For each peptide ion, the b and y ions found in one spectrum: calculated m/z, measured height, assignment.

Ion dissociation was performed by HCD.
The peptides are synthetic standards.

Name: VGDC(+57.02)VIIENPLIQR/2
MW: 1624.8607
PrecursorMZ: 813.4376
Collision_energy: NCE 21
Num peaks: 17
175.119 6 y1
303.178 28 y2
416.262 11 y3
432.155 22 b4
531.223 56 b5
626.398 39 y5
644.307 61 b6
677.879 6 y11++
740.441 56 y6
757.391 39 b7
869.484 83 y7
886.434 22 b8
982.568 100 y8
1000.477 11 b9
1095.652 89 y9
1194.720 11 y10
1323.698 6 b12

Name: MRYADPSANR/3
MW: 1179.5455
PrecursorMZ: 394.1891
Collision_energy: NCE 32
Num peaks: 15
175.119 21 y1
226.110 2 b3++
272.646 26 y5++
288.149 25 b2
289.162 13 y2
319.142 5 b5++
360.199 48 y3
367.668 1 b6++
447.231 90 y4
451.212 21 b3
522.249 25 b4
525.260 2 y9++
544.284 45 y5
637.276 100 b5
734.329 2 b6

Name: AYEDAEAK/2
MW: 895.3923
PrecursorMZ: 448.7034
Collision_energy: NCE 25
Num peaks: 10
147.113 4 y1
218.150 8 y2
235.108 31 b2
347.193 2 y3
364.150 3 b3
413.185 15 y7++
418.230 6 y4
533.257 22 y5
662.299 100 y6
825.362 12 y7

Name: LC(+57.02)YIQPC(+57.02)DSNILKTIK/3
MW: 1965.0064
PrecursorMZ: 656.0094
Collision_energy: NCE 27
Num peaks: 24
147.113 8 y1
260.197 3 y2
274.122 67 b2
361.245 7 y3
415.279 1 y7++
437.185 36 b3
458.795 4 y8++
489.340 6 y4
550.269 8 b4
596.324 3 y10++
602.424 8 y5
644.850 100 y11++
678.328 7 b5
708.879 16 y12++
715.508 3 y6
765.421 23 y13++
829.551 2 y7
846.953 82 y14++
916.583 6 y8
926.968 20 y15++
1031.609 4 y9
1191.640 2 y10
1288.693 41 y11
1416.752 2 y12

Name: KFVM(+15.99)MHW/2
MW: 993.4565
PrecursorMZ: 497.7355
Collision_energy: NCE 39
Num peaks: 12
205.097 18 y1
261.641 3 b4++
276.171 9 b2
342.156 100 y2
375.239 6 b3
473.197 21 y3
522.274 4 b4
620.232 15 y4
653.315 7 b5
719.300 15 y5
790.374 3 b6
866.369 12 y6

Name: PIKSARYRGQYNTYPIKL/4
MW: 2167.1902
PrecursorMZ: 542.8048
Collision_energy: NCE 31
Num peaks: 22
132.102 19 y1
211.144 14 b2
235.670 8 y4++
260.197 74 y2
327.208 5 b6++
339.239 10 b3
373.281 2 y3
470.334 45 y4
478.925 15 b12+++
512.607 73 b13+++
557.970 31 y13+++
566.962 32 b14+++
599.313 13 b15+++
610.660 5 y15+++
653.358 20 y16+++
679.706 9 b17+++
717.884 14 b12++
768.408 77 b13++
836.452 15 y13++
849.939 100 b14++
898.466 66 b15++
955.008 7 b16++

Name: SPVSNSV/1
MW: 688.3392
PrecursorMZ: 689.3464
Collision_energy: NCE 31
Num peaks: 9
185.092 76 b2
205.118 30 y2
284.160 100 b3
319.161 5 y3
371.193 62 b4
406.193 20 y4
485.235 31 b5
572.267 34 b6
602.314 17 y6

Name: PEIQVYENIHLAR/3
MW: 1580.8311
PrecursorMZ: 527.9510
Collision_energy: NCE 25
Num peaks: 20
227.103 75 b2
246.156 8 y2
248.653 17 y4++
340.187 25 b3
359.240 17 y3
362.217 8 y6++
468.245 17 b4
496.299 50 y4
508.270 42 y8++
557.804 42 y9++
567.314 25 b5
609.383 8 y5
621.833 50 y10++
678.375 100 y11++
723.426 17 y6
742.896 33 y12++
852.469 17 y7
973.463 8 b8
1015.532 25 y8
1114.600 17 y9

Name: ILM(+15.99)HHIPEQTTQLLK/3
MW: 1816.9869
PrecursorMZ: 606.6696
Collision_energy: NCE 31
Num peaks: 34
147.113 27 y1
227.175 16 b2
260.197 17 y2
324.668 15 b5++
373.281 7 y3
374.211 4 b3
381.210 9 b6++
429.736 3 b7++
480.772 2 y8++
494.258 8 b8++
501.340 7 y4
511.270 8 b4
529.298 100 y9++
558.287 8 b9++
585.840 4 y10++
602.387 18 y5
608.811 3 b10++
648.329 92 b5
654.370 7 y11++
659.335 5 b11++
703.435 32 y6
722.899 12 y12++
723.364 20 b12++
761.413 53 b6
779.906 5 b13++
796.417 25 y13++
831.493 39 y7
852.959 20 y14++
858.465 2 b7
960.536 24 y8
987.508 6 b8
1057.589 87 y9
1170.673 9 y10
1307.732 7 y11

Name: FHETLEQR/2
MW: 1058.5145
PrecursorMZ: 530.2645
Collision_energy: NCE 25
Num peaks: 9
285.135 76 b2
303.178 14 y2
414.177 19 b3
432.220 5 y3
456.730 71 y7++
545.304 5 y4
646.352 29 y5
757.352 10 b6
775.394 100 y6

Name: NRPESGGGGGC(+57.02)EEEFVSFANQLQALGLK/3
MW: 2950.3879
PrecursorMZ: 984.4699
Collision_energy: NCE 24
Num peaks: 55
147.113 19 y1
260.197 10 y2
271.151 29 b2
317.218 82 y3
430.302 26 y4
492.795 3 y9++
497.247 7 b4
501.340 39 y5
515.212 2 b11++
528.314 3 y10++
579.733 9 b12++
584.279 6 b5
601.848 9 y11++
629.398 35 y6
641.300 4 b6
644.255 26 b13++
645.364 11 y12++
694.898 6 y13++
698.322 4 b7
708.776 87 b14++
742.482 39 y7
755.343 4 b8
768.433 3 y14++
782.310 100 b15++
812.365 4 b9
831.844 65 b16++
869.386 5 b10
870.541 18 y8
875.360 34 b17++
948.894 9 b18++
984.413 12 b19++
984.584 66 y9
1029.417 6 b11
1041.435 6 b20++
1055.621 63 y10
1105.464 17 b21++
1158.459 9 b12
1162.006 9 b22++
1202.689 35 y11
1226.035 6 b23++
1261.554 11 b24++
1287.502 8 b13
1289.721 88 y12
1318.096 7 b25++
1341.129 3 y26++
1346.606 1 b26++
1388.790 17 y13
1403.148 2 b27++
1416.544 15 b14
1535.858 8 y14
1563.613 9 b15
1662.681 12 b16
1664.901 2 y15
1749.713 4 b17
1896.782 1 b18

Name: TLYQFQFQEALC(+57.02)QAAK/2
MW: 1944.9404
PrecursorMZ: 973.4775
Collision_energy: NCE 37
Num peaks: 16
147.113 27 y1
215.139 100 b2
218.150 21 y2
289.187 36 y3
378.202 19 b3
417.246 21 y4
506.261 10 b4
577.276 70 y5
653.329 9 b5
690.360 37 y6
761.397 33 y7
890.440 30 y8
1018.499 16 y9
1165.567 21 y10
1293.626 9 y11
1440.694 11 y12

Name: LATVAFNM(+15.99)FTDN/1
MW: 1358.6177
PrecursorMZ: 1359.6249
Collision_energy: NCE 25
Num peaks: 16
286.176 6 b3
349.135 6 y3
456.282 12 b5
496.204 19 y4
603.350 13 b6
643.239 41 y5
717.393 27 b7
757.282 100 y6
864.428 77 b8
904.351 80 y7
975.388 95 y8
1011.497 43 b9
1074.456 23 y9
1112.544 33 b10
1175.504 26 y10
1227.571 75 b11

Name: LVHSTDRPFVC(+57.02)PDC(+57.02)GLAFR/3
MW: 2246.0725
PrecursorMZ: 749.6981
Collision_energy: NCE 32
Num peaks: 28
175.119 10 y1
213.160 4 b2
322.187 2 y2
350.219 21 b3
393.224 3 y3
405.217 2 b7++
437.251 2 b4
468.224 8 y8++
506.309 2 y4
527.277 2 b9++
548.239 3 y9++
563.330 5 y5
576.812 1 b10++
653.325 1 b6
705.353 1 b12++
719.834 2 y12++
723.361 28 y6
797.885 19 y13++
809.426 1 b7
838.388 6 y7
905.922 23 y15++
935.440 29 y8
949.438 100 y16++
963.453 3 b17++
1017.967 47 y17++
1067.501 2 y18++
1095.471 8 y9
1438.661 7 y12